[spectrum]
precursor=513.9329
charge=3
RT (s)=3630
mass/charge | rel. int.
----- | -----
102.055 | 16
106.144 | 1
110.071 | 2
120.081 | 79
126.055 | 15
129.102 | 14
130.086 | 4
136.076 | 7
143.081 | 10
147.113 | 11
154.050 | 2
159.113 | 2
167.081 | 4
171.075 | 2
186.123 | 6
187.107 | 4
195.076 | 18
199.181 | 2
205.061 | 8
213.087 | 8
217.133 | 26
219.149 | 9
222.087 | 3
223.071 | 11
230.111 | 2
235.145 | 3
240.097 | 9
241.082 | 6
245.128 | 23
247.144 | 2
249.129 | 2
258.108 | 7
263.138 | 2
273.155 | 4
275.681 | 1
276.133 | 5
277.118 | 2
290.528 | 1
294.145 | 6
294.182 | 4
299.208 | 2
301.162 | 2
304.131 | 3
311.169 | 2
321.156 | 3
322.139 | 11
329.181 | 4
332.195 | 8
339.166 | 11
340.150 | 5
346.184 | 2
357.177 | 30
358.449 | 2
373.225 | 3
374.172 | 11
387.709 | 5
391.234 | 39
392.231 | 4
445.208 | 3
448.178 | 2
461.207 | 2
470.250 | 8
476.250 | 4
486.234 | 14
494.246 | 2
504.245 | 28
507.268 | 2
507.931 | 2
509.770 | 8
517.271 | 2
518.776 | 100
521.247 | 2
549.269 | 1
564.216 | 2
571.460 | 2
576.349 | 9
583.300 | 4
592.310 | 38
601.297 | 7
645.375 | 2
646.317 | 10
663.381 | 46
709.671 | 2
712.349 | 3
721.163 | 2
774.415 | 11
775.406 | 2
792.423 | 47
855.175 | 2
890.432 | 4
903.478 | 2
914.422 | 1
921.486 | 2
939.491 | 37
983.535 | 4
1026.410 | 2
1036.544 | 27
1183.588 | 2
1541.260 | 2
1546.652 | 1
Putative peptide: (ac)-QSVFPFESGKPFK
Reliability: 99%
PTMs: acetylation on the N-terminus
Calculated monoisotopic mass: 1538.7769 Da
Precursor mass error: -0.0 ppm
Bond coverage: 11 of 12
From protein: Galectin-3 (LGALS3, P17931)
Species: Homo sapiens
Observed mass: 1538.777 Da
Assigned peaks:
147.113 → y1
294.182 → y2
391.234 → y3
576.349 → y5
663.381 → y6
332.195 → y6(2+)
792.423 → y7
939.491 → y8
470.250 → y8(2+)
1036.544 → y9
518.776 → y9(2+)
592.310 → y10(2+)
171.075 → b1
258.108 → b2
357.177 → b3
504.245 → b4
601.297 → b5
129.102 → y1-H2O
130.086 → y1-NH3
373.225 → y3-H2O
645.375 → y6-H2O
774.415 → y7-H2O
387.709 → y7-H2O(2+)
921.486 → y8-H2O
509.770 → y9-H2O(2+)
583.300 → y10-H2O(2+)
240.097 → b2-H2O
241.082 → b2-NH3
339.166 → b3-H2O
340.150 → b3-NH3
486.234 → b4-H2O
143.081 → a1
230.111 → a2
329.181 → a3
476.250 → a4
507.931 → precursor-H2O(3+)
159.113 → internal SV-CO
186.123 → internal GK
187.107 → internal SV
217.133 → internal FP-CO
219.149 → internal VF-CO
245.128 → internal FP
247.144 → internal VF
273.155 → internal SGK
277.118 → internal FE
374.172 → internal PFE
646.317 → internal PFESGK
102.055 → imm E
120.081 → imm F

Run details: The origin of the sample is Homo sapiens. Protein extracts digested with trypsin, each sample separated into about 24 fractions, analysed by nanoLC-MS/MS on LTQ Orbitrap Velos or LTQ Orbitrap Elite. Proteolysis was carried out with trypsin. Fragmentation used: HCD.